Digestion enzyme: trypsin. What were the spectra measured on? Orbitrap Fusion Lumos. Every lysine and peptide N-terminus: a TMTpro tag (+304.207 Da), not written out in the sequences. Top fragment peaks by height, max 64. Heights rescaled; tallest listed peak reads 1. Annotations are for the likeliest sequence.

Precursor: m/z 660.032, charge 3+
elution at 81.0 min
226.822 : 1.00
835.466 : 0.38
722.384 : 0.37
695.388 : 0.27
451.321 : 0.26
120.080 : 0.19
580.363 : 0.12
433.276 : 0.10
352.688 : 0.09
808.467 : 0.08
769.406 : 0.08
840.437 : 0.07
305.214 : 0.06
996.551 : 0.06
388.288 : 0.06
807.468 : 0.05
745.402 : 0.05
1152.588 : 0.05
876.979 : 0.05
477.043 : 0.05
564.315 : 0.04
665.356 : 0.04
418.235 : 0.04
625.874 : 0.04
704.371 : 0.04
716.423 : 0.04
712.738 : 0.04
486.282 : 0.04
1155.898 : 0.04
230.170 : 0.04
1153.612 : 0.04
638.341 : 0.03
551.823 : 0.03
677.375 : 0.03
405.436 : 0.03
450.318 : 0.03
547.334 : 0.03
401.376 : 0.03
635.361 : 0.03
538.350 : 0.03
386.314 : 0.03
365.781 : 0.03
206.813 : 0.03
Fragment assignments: 451.321 (y1 +K) | 580.363 (y2 +E) | 695.388 (y3 +D) | 808.467 (y4 +I) | 996.551 (y6 +ST) | 433.276 (b1 +Q) | 564.315 (b2 +M) | 665.356 (b3 +T) | 722.384 (b4 +G) | 835.466 (b5 +L) | 677.375 (y3-H2O) | 704.371 (b4-H2O) | 807.468 (a5) | 120.080 (F immonium) | 305.214 (tag ion)
Likeliest peptide: QMTGLFSTIDEK, confident, 99%
Intensity explained: 50% | Backbone bonds with an ion: 10 of 11